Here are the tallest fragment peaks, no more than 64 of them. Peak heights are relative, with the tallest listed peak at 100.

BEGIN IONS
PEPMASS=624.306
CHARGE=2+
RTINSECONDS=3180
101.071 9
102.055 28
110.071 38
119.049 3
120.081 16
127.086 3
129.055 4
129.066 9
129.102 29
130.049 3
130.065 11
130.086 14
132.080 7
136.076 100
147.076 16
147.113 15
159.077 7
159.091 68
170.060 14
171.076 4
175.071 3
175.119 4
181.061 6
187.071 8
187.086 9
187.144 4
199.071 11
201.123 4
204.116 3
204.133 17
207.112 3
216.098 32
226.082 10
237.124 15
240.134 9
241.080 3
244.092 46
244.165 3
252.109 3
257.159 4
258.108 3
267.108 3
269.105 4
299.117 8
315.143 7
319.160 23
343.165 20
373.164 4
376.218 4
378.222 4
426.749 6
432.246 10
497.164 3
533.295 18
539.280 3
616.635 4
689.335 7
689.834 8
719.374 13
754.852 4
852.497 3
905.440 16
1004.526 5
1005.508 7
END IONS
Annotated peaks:
ion	m/z
y1+	147.113
y2+	204.133
y3+	319.160
y4+	432.246
y5+	533.295
y6+	719.374
y7+	905.440
y8+	1004.526
b2+	244.092
b3+	343.165
y1-H2O+	129.102
y1-NH3+	130.086
b2-H2O+	226.082
a2+	216.098
imm E	102.055
imm W	159.091
Interpretation: NEVWWTIDGK
Estimated confidence: confident
Runners-up: n/a
Chemical formula: C58H82N14O17
Theoretical neutral mass: 1246.5982 Da
Bonds covered: 8 of 9
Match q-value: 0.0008
From protein: Interleukin-1 receptor accessory protein (IL1RAP, Q9NPH3)
Protein positions: 278-287

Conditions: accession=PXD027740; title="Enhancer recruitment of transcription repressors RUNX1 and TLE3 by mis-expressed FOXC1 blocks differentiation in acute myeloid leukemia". Source species: Homo sapiens. The study asks how mis-expressed FOXC1 blocks monocyte/macrophage differentiation in acute myeloid leukemia. RIME (rapid immunoprecipitation mass spectrometry of endogenous protein) with a FOXC1 antibody versus an IgG isotype control was used to identify FOXC1 chromatin-associated interaction partners in the Fujioka AML cell line and in primary AML cells. Cells double crosslinked (DSG, formaldehyde), nuclear lysate sonicated, immunoprecipitated with FOXC1 or IgG on Protein G Dynabeads, on-bead trypsin digestion, C18 cleanup; Dionex UltiMate 3000 nanoLC with Q Exactive, full MS 70K, HCD MS2 35K; SequestHT search. Conditions of this sample: clinical group: acute myeloid leukemia; treatment: FOXC1 antibody pull-down; extract: RIME immunoprecipitate. Cleaved with trypsin. Mass spectrometer Q Exactive, fragmentation HCD.